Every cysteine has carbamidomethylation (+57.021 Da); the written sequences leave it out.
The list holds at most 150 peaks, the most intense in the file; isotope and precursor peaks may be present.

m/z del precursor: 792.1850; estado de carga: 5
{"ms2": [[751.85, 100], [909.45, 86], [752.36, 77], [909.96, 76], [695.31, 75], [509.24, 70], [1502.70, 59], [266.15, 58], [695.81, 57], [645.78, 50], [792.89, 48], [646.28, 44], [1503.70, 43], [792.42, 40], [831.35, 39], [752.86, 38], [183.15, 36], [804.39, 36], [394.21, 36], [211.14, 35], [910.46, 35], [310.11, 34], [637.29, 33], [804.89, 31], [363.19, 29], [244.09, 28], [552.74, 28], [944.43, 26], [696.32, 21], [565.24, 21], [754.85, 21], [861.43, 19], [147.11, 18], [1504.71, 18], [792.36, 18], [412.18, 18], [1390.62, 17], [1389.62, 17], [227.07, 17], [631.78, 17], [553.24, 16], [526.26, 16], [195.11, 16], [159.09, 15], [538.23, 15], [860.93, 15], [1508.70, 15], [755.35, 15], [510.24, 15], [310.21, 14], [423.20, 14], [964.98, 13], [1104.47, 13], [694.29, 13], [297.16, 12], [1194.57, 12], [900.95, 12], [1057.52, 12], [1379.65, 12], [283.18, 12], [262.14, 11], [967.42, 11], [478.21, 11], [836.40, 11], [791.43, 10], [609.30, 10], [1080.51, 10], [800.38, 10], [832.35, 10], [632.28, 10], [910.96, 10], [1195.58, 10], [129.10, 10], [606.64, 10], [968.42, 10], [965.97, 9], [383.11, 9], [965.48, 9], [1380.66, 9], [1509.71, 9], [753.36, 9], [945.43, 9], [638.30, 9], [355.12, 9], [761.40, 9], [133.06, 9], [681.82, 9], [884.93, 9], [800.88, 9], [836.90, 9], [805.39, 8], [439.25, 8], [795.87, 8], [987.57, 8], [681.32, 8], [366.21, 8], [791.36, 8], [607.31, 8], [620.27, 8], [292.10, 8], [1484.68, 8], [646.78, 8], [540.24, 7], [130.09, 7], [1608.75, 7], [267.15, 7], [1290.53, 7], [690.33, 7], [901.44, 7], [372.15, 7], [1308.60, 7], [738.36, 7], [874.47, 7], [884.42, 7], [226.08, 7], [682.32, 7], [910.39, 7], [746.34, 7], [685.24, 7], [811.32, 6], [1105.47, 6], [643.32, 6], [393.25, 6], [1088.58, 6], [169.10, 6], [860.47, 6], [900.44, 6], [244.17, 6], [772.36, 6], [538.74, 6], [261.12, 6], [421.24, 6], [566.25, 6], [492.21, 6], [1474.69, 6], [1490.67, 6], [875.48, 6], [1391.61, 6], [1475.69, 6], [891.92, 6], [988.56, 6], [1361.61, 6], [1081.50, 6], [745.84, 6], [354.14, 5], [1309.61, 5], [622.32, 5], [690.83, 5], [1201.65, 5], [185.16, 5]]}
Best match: DGHLDGSEVGHWVLPPAQDQPLVEANHLLHESDTDK selected as M+1
Estimated confidence: probable, 90%
Explained intensity: 80%
Protein: Reticulocalbin-3 (RCN3, Q96D15)
Order not fixed by the main ion series: D1-H3, G6-E8, P16-A17, Q18-Q20, A25-N26
Fragment matches: 129.10 y1-H2O, 130.09 y1-NH3, 147.11 y1, 159.09 imm(W), 169.10 PA internal, 183.15 LP-CO internal, 195.11 PP internal, 211.14 LP internal, 244.09 QD internal, 262.14 y2, 266.15 PPA internal, 267.15 PPA internal M+1, 292.10 b3-H2O, 297.16 PAQ internal, 310.11 b3, 310.21 VLP internal, 354.14 HES internal, 363.19 y3, 372.15 QDQ internal, 394.21 PPAQ internal, 412.18 PAQD internal, 423.20 b4, 439.25 PLVE internal, 478.21 y4, 509.24 PPAQD internal, 510.24 PPAQD internal M+1, 538.23 b5, 540.24 PAQDQ internal, 552.74 b11++, 553.24 b11++ M+1, 565.24 y5, 566.25 y5 M+1, 606.64 y16+++, 637.29 PPAQDQ internal, 638.30 PPAQDQ internal M+1, 645.78 b12++, 646.28 b12++ M+1, 646.78 b12++ M+2, 681.82 y12-NH3++, 682.32 y12-NH3++ M+1, 690.33 y12++, 690.83 y12++ M+1, 694.29 y6, 695.31 b13++, 695.81 b13++ M+1, 696.32 b13++ M+2, 745.84 y13-H2O++, 746.34 y13-NH3++, 751.85 b14++, 752.36 b14++ M+1, 752.86 b14++ M+2, 753.36 b14++ M+3, 754.85 y13++, 755.35 y13++ M+1, 795.87 y14-NH3++, 800.38 b15++, 800.88 b15++ M+1, 804.39 y14++, 804.89 y14++ M+1, 805.39 y14++ M+2, 811.32 b8, 831.35 y7, 832.35 y7 M+1, 860.93 y15++, 861.43 y15++ M+1, 884.42 b17++, 884.93 b17++ M+1, 900.95 y16-NH3++, 901.44 y16-NH3++ M+1, 909.45 y16++, 909.96 y16++ M+1, 910.39 b9, 910.46 y16++ M+2, 910.96 y16++ M+3, 944.43 y8, 945.43 y8 M+1, 964.98 y17-NH3++, 965.48 y17-NH3++ M+1, 967.42 b10, 968.42 b10 M+1, 1057.52 y9, 1104.47 b11, 1105.47 b11 M+1, 1194.57 y10, 1195.58 y10 M+1, 1379.65 y12, 1380.66 y12 M+1, 1389.62 b13, 1390.62 b13 M+1, 1484.68 b14-H2O, 1502.70 b14, 1503.70 b14 M+1, 1504.71 b14 M+2, 1508.70 y13, 1509.71 y13 M+1

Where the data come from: Source species: Homo sapiens. The sample: clinical group: histologically normal; time: fetal; material: placenta; extract: basic reversed-phase peptide fractionation; method: basic reversed-phase fractionation, LTQ Orbitrap Elite; fraction: 07. Proteolysis was carried out with trypsin. Acquired with HCD fragmentation.